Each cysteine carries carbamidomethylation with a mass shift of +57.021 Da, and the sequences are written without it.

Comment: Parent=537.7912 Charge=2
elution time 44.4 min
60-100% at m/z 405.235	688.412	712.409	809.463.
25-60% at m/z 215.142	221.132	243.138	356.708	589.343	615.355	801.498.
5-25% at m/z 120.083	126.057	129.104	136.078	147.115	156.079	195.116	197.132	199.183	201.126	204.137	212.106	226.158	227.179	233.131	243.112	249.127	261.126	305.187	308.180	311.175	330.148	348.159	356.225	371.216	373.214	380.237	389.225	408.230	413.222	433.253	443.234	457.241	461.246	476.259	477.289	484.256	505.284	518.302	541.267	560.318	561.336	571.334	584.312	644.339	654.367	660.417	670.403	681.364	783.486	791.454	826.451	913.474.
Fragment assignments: 156.079 [y1 +H], 243.112 [y2 +S], 413.222 [y4 +GI], 484.256 [y5 +A], 654.367 [y7 +GI], 826.451 [y9 +AT], 249.127 [b2 +TF], 221.132 [a2], 120.083 [imm(F)]
Match: TFATGIAGISH
Match probability: 75%
Observed mass: 1073.568 Da

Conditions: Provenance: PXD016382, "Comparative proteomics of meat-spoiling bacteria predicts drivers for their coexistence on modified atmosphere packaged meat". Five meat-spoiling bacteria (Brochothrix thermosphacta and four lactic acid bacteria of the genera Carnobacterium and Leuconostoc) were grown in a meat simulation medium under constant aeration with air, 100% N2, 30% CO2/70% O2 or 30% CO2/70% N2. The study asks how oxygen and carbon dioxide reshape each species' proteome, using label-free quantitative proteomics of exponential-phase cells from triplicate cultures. Experimental condition: material: bacterial cells; medium: meat simulation medium; time: exponential growth phase. Enzyme: trypsin. Which instrument and fragmentation? Q Exactive HF-X and HCD.